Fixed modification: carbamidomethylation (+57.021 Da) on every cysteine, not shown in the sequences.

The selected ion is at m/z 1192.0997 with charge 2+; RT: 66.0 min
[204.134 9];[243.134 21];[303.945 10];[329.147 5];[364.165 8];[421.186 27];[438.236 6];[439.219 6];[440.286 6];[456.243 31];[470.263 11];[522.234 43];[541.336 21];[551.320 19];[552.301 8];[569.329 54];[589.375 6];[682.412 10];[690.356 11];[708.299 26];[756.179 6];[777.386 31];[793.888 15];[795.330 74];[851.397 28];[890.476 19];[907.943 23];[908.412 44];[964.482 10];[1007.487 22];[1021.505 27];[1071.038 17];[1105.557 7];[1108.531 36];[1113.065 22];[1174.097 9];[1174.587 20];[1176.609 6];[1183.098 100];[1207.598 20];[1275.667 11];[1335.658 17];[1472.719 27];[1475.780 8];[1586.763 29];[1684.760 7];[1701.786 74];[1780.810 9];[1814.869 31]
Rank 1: ELVNLIN(+0.98)NHQVTVISGETGCGK
Match confidence: probable
Chemical formula: C100H167N29O36S; Calculated monoisotopic mass: 2382.1849 Da; Precursor mass error: -0.0 ppm; Bonds covered: 18 of 21; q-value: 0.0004; Protein: ATP-dependent DNA/RNA helicase DHX36 (Dhx36, Q8VHK9); Protein positions: 208-229; Organism: Mus musculus; Order taken from the database: E1-L2, G16-E17, G21-K22
Assignments: 204.134: y2 | 364.165: y3 | 421.186: y4 | 522.234: y5 | 708.299: y7 | 795.330: y8 | 908.412: y9 | 1007.487: y10 | 1108.531: y11 | 1207.598: y12 | 1335.658: y13 | 1472.719: y14 | 1586.763: y15 | 793.888: y15^2 | 1701.786: y16 | 851.397: y16^2 | 1814.869: y17 | 907.943: y17^2 | 964.482: y18^2 | 1021.505: y19^2 | 1071.038: y20^2 | 243.134: b2 | 456.243: b4 | 569.329: b5 | 682.412: b6 | 1176.609: b10 | 1275.667: b11 | 1475.780: b13 | 1684.760: y16-NH3 | 438.236: b4-H2O | 439.219: b4-NH3 | 551.320: b5-H2O | 552.301: b5-NH3 | 541.336: a5 | 1183.098: prec-H2O^2 | 440.286: LVNL internal

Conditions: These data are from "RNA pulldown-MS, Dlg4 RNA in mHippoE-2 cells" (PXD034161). The sample material stems from Mus musculus. The study seeks RNA-binding proteins that prefer m6A-modified RNA, using a biotinylated RNA bait from a known m6A site in the Dlg4 (PSD-95) mRNA 3'-UTR. Lysates of a mouse hippocampal cell line were pulled down with m6A-RNA, unmodified A-RNA or no RNA, and the eluates were compared by proteomics. Protein digestion was performed with trypsin. Data were collected on Q Exactive HF.